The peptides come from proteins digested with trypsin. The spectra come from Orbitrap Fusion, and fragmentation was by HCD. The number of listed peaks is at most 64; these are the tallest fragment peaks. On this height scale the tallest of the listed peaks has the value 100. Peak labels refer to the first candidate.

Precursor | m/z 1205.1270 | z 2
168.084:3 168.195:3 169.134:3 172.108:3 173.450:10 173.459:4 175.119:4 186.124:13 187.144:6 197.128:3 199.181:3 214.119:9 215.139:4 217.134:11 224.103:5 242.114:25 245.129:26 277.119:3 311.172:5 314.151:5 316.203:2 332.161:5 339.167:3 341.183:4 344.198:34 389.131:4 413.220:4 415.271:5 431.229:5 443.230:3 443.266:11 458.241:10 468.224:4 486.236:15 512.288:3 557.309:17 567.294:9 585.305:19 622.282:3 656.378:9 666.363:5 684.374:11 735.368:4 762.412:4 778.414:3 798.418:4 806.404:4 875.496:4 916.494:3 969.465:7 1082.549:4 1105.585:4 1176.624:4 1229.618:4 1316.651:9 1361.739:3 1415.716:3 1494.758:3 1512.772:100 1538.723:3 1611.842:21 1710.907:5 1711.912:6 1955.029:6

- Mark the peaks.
  175.119 (y1) | 186.124 (a2) | 214.119 (b2) | 224.103 (PGS-H2O internal) | 242.114 (PGS internal) | 311.172 (b3) | 314.151 (SPF-H2O internal) | 332.161 (SPF internal) | 339.167 (PGSP internal) | 341.183 (VPGS internal) | 344.198 (PFV internal) | 431.229 (SPFV internal) | 443.266 (PFVV internal) | 486.236 (PGSPF internal) | 585.305 (PGSPFV internal) | 622.282 (y5) | 735.368 (y6) | 798.418 (b8) | 806.404 (y7) | 969.465 (y8) | 1082.549 (y9) | 1229.618 (y10) | 1316.651 (y11) | 1415.716 (y12) | 1494.758 (y13-H2O) | 1512.772 (y13) | 1611.842 (y14) | 1710.907 (y15) | 1711.912 (y15 M+1) | 1955.029 (y17)

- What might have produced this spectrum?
  NVPGSPFVVPVSFLYALC(+57.02)GVMR
Certainty: 99%

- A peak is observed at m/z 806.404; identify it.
  Assignment for m/z 806.404: y7, i.e. the last 7 residues (ALCGVMR), charge 1+.